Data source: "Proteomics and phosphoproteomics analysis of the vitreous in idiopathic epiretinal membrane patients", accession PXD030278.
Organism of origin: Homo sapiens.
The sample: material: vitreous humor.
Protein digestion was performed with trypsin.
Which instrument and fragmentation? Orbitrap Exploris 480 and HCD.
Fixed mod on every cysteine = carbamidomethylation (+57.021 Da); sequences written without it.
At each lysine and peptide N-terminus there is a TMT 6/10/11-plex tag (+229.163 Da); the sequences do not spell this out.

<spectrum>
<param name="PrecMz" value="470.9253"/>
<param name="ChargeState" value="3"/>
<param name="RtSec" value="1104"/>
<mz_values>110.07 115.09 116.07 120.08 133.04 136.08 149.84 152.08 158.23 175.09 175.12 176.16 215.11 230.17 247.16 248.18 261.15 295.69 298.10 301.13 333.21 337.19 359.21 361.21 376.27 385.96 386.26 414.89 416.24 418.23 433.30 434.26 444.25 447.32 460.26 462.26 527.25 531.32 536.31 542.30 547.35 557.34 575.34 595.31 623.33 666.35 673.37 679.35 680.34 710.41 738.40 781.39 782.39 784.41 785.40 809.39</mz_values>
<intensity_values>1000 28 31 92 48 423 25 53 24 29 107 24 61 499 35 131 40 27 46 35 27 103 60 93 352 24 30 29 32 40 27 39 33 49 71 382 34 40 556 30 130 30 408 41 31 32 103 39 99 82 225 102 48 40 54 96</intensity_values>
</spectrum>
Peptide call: MTLYHCK (confident)
Mods: only the fixed ones
Formula: C57[13C]8H105N13[15N]2O15S2
Theoretical neutral mass: 1409.7565 Da
Precursor mass error: -1.7 ppm
Explained intensity: 72%
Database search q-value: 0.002
Protein match: Ribonuclease 4 (RNASE4, P34096)
Taxon: Homo sapiens
Order taken from the database: none
Annotated peaks: 110.07 imm. H; 133.04 imm. C(cam); 136.08 imm. Y; 230.17 whole tag; 298.10 internal HC; 333.21 a1; 337.19 y3++; 361.21 b1; 376.27 y1; 434.26 a2; 444.25 b2-H2O; 462.26 b2; 536.31 y2; 547.35 a3; 557.34 b3-H2O; 575.34 b3; 673.37 y3; 710.41 a4; 738.40 b4